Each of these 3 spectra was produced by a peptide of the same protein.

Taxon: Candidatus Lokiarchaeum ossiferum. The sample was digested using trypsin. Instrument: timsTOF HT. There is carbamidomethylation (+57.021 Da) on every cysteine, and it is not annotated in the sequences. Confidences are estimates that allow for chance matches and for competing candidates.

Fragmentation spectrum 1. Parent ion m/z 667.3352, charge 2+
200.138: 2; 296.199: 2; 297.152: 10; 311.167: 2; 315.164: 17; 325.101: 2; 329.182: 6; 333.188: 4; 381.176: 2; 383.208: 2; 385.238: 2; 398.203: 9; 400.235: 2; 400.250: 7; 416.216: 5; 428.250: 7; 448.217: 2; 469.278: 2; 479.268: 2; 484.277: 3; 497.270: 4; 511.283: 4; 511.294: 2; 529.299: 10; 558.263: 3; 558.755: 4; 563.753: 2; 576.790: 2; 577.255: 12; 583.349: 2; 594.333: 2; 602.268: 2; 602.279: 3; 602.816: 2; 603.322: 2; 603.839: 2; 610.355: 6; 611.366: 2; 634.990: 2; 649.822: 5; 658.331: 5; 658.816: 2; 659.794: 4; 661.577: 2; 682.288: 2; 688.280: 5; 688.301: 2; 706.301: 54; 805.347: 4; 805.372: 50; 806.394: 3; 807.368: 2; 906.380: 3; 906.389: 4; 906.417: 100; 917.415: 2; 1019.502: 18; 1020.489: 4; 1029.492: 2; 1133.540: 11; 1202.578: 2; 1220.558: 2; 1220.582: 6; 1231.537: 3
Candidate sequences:
- ISNITVEEDSAR [99%]
Ion assignments: 333.188: y3, 448.217: y4, 577.255: y5, 706.301: y6, 805.372: y7, 906.417: y8, 1019.502: y9, 1133.540: y10, 1220.582: y11, 315.164: b3, 428.250: b4, 529.299: b5, 688.280: y6-H2O, 558.263: y10-H2O(2+), 558.755: y10-NH3(2+), 1202.578: y11-H2O, 602.279: y11-NH3(2+), 297.152: b3-H2O, 511.283: b5-H2O, 610.355: b6-H2O, 658.331: prec-H2O(2+), 658.816: prec-NH3(2+), 329.182: internal NIT, 416.216: internal SNIT

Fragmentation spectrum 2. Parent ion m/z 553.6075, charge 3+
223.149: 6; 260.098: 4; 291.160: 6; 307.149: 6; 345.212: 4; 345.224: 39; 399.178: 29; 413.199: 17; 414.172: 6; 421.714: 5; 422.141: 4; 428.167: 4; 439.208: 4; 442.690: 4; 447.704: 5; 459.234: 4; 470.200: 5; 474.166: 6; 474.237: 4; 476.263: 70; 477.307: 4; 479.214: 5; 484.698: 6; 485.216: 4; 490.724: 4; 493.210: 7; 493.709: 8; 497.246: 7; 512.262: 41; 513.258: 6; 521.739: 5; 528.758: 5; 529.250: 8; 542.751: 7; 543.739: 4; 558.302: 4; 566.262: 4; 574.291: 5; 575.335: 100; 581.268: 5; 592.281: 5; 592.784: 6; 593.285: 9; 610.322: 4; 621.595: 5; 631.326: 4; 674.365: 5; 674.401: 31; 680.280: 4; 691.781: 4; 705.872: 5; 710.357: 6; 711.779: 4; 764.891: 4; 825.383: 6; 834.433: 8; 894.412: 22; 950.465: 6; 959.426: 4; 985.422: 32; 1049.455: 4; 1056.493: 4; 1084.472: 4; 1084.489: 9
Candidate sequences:
- FNHIPTDCVVMGIR [99%]
Ion assignments: 345.224: y3, 476.263: y4, 575.335: y5, 674.401: y6, 834.433: y7, 574.291: y10(2+), 399.178: b3, 512.262: b4, 710.357: b6, 825.383: b7, 413.199: b7(2+), 985.422: b8, 493.210: b8(2+), 1084.489: b9, 542.751: b9(2+), 592.281: b10(2+), 459.234: y4-NH3, 558.302: y5-NH3, 484.698: b8-NH3(2+), 1056.493: a9, 474.166: internal PTDC, 493.709: b8(2+) isotope, 592.784: b10(2+) isotope, 593.285: b10(2+) 2nd isotope

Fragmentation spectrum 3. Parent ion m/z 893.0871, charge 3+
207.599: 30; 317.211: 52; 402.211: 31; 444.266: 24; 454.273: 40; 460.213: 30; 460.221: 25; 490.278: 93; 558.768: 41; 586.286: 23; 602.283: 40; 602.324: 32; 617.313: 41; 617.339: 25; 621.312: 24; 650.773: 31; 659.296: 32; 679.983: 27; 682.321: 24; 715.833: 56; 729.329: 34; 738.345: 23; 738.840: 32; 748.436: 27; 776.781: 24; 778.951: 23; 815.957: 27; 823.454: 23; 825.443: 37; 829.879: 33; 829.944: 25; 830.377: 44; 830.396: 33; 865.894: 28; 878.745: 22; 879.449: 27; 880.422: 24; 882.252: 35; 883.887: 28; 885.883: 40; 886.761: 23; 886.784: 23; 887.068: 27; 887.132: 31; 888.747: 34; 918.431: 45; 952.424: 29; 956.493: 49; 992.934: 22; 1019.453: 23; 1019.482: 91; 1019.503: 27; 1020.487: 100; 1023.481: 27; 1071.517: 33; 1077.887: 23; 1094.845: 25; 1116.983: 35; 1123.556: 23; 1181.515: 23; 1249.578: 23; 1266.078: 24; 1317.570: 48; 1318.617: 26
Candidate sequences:
- GRLYPDTDTPMIDMDMEEIHGLK [99%]
Ion assignments: 454.273: y4, 825.443: y7, 956.493: y8, 1071.517: y9, 1317.570: y11, 659.296: y11(2+), 715.833: y12(2+), 829.879: y14(2+), 880.422: y15(2+), 490.278: b4, 402.211: b7(2+), 918.431: b8, 1019.482: b9, 558.768: b10(2+), 738.345: b13(2+), 1266.078: b22(2+), 650.773: y11-NH3(2+), 729.329: b13-H2O(2+), 887.068: prec-H2O(3+), 738.840: b13(2+) isotope, 830.377: y14(2+) isotope, 1020.487: b9 isotope

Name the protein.
Glutamyl-tRNA(Gln) amidotransferase subunit E (gatE, A0ABY6HRA0).

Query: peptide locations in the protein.
ISNITVEEDSAR (162-173), FNHIPTDCVVMGIR (302-315), GRLYPDTDTPMIDMDMEEIHGLK (450-472).

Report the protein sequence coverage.
A total of 49 of 664 residues (7%).